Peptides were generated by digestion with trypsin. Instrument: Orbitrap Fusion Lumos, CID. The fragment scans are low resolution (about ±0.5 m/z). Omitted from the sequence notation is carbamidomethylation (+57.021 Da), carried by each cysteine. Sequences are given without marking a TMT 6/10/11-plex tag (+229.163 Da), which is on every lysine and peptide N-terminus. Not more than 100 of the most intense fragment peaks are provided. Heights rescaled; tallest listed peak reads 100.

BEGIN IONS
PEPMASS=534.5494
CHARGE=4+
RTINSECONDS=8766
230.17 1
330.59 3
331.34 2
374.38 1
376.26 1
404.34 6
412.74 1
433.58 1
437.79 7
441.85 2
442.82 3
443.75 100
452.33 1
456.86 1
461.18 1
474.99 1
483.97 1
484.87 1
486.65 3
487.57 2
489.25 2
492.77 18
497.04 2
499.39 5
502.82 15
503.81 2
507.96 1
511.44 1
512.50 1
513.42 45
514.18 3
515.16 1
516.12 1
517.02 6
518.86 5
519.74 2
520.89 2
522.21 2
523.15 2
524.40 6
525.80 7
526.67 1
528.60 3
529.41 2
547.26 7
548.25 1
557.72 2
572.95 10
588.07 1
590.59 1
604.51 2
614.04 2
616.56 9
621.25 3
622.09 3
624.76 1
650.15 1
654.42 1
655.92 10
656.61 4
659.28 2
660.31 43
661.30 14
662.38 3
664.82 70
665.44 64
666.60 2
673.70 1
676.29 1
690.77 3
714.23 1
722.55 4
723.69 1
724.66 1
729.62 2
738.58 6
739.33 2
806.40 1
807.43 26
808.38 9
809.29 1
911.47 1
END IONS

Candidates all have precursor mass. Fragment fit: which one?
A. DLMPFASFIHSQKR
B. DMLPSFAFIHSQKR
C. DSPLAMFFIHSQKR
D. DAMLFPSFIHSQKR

Candidate D, DAMLFPSFIHSQKR.

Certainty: 98%
Explained peaks: 442.82 y5++, 443.75 y9+++, 492.77 y10+++, 499.39 y6++, 547.26 b3, 548.25 b3 isotope, 572.95 y7++, 616.56 y8++, 655.92 y9-H2O++, 660.31 y3 or b4, 664.82 y9++, 807.43 b5, 808.38 b5 isotope